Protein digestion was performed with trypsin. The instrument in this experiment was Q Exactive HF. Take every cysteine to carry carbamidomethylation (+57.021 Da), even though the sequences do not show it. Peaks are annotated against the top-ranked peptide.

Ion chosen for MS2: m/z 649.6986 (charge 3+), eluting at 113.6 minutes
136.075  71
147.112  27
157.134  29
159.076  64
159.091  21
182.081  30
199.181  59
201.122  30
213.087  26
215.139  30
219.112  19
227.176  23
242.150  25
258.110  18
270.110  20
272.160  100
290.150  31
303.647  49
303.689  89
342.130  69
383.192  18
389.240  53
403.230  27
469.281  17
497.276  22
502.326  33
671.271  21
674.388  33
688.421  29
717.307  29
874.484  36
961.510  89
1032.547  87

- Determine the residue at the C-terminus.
  Lysine (K).

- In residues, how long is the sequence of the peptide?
  Its length is 19 residues.

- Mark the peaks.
  y1 +K (147.11), y3 +IE (389.24), y4 +I (502.33), y6 +SV (688.42), y8 +GE (874.48), y9 +S (961.51), y10 +A (1032.55), b2 +SA (159.08), b3 +L (272.16), b7 (674.39), int(LI-CO) (199.18), int(FA) (219.11), int(LI) (227.18), int(LQ) (242.15), int(FAA) (290.15), int(IFAA) (403.23)

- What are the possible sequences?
  SALIFAALQASGESVIIEK
Assignment confidence: 0.99

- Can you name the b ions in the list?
  b2, b3 and b7.

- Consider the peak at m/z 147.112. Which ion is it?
  m/z 147.112 is y1: the last residue (K), charge 1+.